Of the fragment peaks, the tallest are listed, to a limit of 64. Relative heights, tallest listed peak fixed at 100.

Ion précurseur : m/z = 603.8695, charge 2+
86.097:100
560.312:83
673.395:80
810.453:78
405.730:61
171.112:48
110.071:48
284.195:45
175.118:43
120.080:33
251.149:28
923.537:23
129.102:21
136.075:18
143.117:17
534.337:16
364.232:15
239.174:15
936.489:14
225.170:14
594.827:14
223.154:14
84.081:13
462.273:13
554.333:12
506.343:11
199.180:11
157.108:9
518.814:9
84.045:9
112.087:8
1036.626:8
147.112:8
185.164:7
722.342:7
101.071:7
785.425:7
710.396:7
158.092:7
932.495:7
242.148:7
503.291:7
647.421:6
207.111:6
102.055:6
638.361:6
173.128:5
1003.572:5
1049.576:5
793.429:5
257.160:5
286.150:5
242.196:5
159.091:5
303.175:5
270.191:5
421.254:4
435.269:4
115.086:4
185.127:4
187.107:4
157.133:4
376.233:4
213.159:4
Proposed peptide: VALLHLGSLGAR (prob. 99%)
Modifications: none
Formula: C54H95N17O14
Matched intensity: 75%
Bonds covered: 9 of 11
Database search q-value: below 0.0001
From protein: Adenosylhomocysteinase (PHATRDRAFT_18319, B7FT14)
Location: 443-454
Taxon: Phaeodactylum tricornutum
Precursor neutral mass: 1205.724 Da
Order not shown by the fragments: S8-L9, G10-A11
Ions assigned:
86.097 immonium L/I
110.071 immonium H
112.087 immonium R-NH3
143.117 a2
157.108 y1-H2O
157.133 int(AL-CO)
158.092 y1-NH3
171.112 b2
175.118 y1
185.127 int(AL)
223.154 int(LH-CO)
242.148 int(LGA)
251.149 int(LH)
284.195 b3
286.150 y3-NH3
303.175 y3
364.232 int(LLH)
405.730 y8++
421.254 int(LHLG)
435.269 int(ALLH)
462.273 y9++
503.291 y5
506.343 a5
518.814 y10++
534.337 b5
554.333 y11++
560.312 y6
647.421 b6
673.395 y7
793.429 y8-NH3
810.453 y8
923.537 y9
1036.626 y10

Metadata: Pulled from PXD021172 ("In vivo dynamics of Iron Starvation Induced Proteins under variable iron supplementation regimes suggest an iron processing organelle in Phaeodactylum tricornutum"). Biological source: Phaeodactylum tricornutum. Recorded for this sample: material: cells. Digestion protease: trypsin. What were the spectra measured on? Q Exactive Plus.